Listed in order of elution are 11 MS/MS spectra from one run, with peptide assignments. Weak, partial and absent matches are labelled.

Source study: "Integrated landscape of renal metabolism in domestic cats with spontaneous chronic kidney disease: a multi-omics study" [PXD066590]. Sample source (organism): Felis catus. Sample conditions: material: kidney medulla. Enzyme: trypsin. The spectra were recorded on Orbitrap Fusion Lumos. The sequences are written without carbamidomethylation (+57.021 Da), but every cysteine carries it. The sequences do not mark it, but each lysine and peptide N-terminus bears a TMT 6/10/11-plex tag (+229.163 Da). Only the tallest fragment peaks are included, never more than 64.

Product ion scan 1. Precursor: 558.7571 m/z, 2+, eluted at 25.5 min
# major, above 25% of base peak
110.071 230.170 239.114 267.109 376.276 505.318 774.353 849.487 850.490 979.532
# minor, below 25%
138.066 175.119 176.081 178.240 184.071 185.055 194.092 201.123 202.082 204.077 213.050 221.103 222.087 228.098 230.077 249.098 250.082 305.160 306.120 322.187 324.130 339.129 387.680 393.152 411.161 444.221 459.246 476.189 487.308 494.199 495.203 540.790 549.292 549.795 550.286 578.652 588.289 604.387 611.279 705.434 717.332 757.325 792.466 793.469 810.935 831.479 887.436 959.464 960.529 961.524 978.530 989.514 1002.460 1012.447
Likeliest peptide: no confident match

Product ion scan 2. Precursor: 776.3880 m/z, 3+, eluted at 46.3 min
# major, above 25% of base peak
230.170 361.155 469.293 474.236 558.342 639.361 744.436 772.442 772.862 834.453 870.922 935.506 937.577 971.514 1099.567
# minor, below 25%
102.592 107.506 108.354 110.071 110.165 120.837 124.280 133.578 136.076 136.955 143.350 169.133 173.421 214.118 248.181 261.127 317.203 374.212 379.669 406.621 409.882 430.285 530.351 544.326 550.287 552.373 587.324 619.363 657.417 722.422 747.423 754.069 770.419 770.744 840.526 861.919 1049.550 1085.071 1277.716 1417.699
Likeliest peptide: not identified

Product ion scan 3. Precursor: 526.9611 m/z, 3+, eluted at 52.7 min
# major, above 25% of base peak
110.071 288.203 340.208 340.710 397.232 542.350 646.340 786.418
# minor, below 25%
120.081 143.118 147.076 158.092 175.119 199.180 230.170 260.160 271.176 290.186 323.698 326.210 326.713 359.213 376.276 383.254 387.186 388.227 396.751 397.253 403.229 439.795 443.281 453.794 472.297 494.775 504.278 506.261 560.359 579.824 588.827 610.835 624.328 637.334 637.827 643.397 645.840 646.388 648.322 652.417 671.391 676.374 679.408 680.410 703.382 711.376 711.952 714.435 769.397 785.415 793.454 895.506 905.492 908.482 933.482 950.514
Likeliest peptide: unassigned

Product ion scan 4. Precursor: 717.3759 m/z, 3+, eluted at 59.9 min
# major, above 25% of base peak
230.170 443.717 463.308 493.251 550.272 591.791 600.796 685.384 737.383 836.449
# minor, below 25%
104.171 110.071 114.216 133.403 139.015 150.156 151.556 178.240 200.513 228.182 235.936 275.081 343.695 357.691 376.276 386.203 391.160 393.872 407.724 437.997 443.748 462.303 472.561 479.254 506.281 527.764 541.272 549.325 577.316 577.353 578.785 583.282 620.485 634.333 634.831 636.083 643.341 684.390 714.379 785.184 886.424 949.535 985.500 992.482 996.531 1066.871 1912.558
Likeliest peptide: no peptide assigned
A peptide near this m/z would explain some peaks: FEAHGDVNTIVCNSK, 3+, precursor 717.04. Ions: y1+ 376.276, y2+ 463.308, b2+ 506.281, b3+ 577.316, y3+ 577.353, b4+ 714.379, y4+ 737.383, y5+ 836.449, b6+ 886.424, y6+ 949.535, b7+ 985.500

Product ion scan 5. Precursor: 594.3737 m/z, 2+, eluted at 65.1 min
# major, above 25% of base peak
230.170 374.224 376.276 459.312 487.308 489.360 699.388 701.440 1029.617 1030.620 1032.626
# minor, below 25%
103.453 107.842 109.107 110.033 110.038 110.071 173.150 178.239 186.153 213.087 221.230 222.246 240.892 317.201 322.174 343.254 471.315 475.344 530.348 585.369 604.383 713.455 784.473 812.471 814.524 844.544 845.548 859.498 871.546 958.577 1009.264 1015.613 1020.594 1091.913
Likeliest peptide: none found

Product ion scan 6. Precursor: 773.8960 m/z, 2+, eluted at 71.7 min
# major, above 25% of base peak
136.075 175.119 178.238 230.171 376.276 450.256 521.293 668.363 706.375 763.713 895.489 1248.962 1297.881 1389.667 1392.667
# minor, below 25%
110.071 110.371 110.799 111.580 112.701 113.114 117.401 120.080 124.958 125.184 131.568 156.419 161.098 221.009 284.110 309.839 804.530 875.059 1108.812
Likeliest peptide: GYAFVQYANER
Reliability: 80%
What each peak is:
- 120.080: imm F
- 136.075: imm Y
- 175.119: y1+
- 230.171: cleaved tag
- 450.256: b2+
- 521.293: b3+
- 668.363: b4+
- 895.489: b6+

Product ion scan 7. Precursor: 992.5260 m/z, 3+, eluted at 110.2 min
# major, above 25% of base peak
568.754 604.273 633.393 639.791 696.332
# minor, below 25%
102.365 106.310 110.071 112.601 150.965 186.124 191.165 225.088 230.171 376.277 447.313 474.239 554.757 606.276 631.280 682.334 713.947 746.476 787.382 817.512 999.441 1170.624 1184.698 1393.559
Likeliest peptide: unidentified

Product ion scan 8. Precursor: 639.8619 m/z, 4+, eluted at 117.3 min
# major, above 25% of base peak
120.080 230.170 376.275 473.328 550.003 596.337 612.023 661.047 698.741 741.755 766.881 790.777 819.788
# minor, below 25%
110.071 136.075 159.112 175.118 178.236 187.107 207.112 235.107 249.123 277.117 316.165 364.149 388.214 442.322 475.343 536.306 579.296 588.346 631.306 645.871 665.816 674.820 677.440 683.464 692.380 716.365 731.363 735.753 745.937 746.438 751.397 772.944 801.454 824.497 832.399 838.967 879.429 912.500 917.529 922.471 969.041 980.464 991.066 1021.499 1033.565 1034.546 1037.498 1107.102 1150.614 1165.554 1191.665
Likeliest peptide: unknown

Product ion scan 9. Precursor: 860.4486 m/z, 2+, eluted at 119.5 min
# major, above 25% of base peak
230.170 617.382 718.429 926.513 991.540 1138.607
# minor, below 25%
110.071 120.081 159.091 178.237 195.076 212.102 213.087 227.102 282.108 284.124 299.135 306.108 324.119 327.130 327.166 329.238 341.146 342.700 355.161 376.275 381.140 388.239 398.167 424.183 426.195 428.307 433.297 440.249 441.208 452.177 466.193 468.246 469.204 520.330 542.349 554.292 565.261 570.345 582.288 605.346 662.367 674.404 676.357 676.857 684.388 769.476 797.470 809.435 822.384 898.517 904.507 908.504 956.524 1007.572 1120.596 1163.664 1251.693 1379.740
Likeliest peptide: unidentified

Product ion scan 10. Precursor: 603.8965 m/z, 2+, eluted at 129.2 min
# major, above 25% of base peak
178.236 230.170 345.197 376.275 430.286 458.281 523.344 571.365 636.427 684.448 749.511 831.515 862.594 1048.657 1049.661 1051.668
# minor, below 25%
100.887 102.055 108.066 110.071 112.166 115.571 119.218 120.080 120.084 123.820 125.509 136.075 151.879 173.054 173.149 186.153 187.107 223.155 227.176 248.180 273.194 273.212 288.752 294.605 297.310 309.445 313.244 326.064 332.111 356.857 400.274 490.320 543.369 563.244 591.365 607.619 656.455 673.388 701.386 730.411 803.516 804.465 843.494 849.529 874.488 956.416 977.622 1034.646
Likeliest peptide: no reliable match

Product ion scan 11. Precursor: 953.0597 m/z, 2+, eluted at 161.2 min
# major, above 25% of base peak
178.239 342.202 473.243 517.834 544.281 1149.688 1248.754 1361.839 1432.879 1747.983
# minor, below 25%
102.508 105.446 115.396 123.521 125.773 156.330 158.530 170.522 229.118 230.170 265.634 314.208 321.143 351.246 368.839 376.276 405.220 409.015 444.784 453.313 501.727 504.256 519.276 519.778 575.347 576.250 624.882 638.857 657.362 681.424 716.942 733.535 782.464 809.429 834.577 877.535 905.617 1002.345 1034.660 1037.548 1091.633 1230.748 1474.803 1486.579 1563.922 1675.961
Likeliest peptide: not identified